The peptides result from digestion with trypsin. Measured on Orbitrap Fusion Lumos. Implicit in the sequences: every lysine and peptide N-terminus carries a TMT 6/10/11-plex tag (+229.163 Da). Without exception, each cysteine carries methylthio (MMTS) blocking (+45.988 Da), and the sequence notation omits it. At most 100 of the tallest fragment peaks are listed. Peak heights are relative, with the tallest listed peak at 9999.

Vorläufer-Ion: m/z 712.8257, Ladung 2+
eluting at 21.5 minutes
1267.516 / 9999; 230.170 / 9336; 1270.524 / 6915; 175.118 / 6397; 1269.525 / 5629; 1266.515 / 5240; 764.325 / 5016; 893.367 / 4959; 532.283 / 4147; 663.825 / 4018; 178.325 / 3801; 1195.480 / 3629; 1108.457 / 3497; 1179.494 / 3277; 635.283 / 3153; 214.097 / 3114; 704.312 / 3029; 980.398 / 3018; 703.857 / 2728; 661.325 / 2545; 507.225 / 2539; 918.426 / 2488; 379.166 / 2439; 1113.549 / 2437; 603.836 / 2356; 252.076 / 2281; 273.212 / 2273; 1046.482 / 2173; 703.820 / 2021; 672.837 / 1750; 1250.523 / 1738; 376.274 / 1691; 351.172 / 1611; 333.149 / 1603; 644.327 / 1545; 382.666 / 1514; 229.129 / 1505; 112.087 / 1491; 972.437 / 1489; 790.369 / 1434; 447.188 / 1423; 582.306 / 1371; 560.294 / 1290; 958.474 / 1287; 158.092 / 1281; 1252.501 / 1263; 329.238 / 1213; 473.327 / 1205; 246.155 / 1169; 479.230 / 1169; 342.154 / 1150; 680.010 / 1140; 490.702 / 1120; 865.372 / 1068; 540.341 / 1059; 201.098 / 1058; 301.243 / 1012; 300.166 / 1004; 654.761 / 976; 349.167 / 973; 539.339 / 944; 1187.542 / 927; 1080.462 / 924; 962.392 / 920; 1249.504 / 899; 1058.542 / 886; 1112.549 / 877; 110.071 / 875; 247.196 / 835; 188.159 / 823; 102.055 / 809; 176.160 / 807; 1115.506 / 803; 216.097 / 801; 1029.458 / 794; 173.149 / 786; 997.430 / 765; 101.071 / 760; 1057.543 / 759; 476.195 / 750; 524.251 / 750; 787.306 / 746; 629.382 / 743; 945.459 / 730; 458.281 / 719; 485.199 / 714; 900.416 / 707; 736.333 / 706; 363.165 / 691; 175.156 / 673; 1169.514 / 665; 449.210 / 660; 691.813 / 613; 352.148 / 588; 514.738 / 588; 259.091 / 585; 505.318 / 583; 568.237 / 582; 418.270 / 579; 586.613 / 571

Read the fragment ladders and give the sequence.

Precursor (2+) at m/z 712.8257: neutral mass 1423.637 Da.

y ladder from the C-terminus, baseline water + proton = 19.018:
y1 175.118: +156.100 = R
y2 246.155: +71.037 = A
y(n) 532.283: +286.128 = residues not identified by this step
y(n) 661.325: +129.042 = E
y(n) 790.369: +129.044 = E
y(n) 918.426: +128.057 = Q
y(n) 1046.482: +128.056 = Q
Delta mass, final y ion to intact peptide (MH+): 378.16 = C(+45.99) with the terminal +229.16

b ladder, starting at 1.007 for a proton, read from the N-terminus:
b1 379.166: +378.159 = C(+45.99) with the terminal +229.16
b2 507.225: +128.059 = Q
b3 635.283: +128.058 = Q
b4 764.325: +129.042 = E
b5 893.367: +129.042 = E
b6 980.398: +87.031 = S
b7 1108.457: +128.059 = Q
b8 1179.494: +71.037 = A
b9 1250.523: +71.029 = A
Spacing between the final b ion and MH+ minus water: 156.11 = R

The spectrum matches CQQEESQAAR, whose calculated mass is 1423.639 Da.

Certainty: 99%
Marked peaks:
m/z 230.170: cleaved tag
m/z 175.118: y1
m/z 764.325: b4
m/z 893.367: b5
m/z 532.283: y5
m/z 1108.457: b7
m/z 1179.494: b8
m/z 635.283: b3
m/z 704.312: precursor-NH3²⁺
m/z 980.398: b6
m/z 661.325: y6
m/z 507.225: b2
m/z 918.426: y8
m/z 379.166: b1
m/z 1046.482: y9
m/z 703.820: precursor-H2O²⁺
m/z 1250.523: b9
m/z 351.172: a1
m/z 229.129: y2-NH3
m/z 112.087: Imm-R-NH3
m/z 790.369: y7
m/z 158.092: y1-NH3
m/z 246.155: y2
m/z 479.230: a2
m/z 865.372: a5
m/z 300.166: y3-NH3
m/z 1080.462: a7
m/z 962.392: b6-H2O
m/z 102.055: Imm-E
m/z 1029.458: y9-NH3
m/z 101.071: Imm-Q
m/z 900.416: y8-H2O
m/z 736.333: a4
m/z 514.738: y9-H2O²⁺